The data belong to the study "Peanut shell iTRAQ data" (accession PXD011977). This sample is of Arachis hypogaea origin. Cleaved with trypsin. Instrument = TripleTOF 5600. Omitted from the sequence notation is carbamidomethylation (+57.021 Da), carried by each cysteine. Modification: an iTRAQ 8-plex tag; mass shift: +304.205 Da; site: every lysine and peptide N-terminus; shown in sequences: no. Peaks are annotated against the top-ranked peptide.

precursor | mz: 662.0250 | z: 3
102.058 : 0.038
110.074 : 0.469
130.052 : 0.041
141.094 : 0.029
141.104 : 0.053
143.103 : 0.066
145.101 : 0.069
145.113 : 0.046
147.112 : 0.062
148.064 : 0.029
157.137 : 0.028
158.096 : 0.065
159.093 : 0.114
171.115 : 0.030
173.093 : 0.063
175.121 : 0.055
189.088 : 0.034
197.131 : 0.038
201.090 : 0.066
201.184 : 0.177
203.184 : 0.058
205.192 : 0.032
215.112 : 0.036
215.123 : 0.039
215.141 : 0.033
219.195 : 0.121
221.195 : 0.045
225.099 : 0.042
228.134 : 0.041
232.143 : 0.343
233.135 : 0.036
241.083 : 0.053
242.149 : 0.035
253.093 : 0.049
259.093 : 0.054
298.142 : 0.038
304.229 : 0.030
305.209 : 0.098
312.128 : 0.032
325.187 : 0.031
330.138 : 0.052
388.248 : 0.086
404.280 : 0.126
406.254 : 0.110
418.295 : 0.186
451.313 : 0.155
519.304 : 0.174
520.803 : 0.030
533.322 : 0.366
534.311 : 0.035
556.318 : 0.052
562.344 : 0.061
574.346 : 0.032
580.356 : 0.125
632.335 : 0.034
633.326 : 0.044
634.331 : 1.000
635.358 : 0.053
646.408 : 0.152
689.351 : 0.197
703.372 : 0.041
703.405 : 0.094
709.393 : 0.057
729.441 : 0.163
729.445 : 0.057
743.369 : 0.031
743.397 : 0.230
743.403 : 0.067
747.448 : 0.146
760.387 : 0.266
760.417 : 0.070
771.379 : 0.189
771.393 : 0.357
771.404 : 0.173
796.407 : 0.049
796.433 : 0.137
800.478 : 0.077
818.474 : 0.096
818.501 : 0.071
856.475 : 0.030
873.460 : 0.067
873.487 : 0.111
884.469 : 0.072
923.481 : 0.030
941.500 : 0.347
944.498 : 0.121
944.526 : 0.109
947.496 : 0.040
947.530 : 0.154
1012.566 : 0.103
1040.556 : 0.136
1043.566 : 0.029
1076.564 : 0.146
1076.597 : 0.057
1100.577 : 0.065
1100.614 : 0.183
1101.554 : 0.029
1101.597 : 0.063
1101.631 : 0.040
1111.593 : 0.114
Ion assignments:
ion	m/z
imm H	110.074
internal TA	173.093
y1	175.121
y4-NH3^2	201.090
y2-NH3	215.112
internal DH-CO	225.099
internal GVA	228.134
y2	232.143
internal IAG	242.149
internal DH	253.093
y3-NH3	330.138
b1	404.280
b2	519.304
y6	632.335
b3	634.331
y7	689.351
y8-NH3	743.369
a4	743.397
y8	760.387
b4	771.393
a5	856.475
y9	873.487
b5	884.469
b6-H2O	923.481
b6	941.500
y10	944.526
a7	1012.566
b7	1040.556
y11	1043.566
y12	1100.614
b8	1111.593
Putative IDs:
- VDDHIGVAIAGLTADGR	0.99
Modified residues: only the fixed ones; Monoisotopic mass: 1983.0692 Da; Precursor mass error: -8.1 ppm; Matched intensity: 48%; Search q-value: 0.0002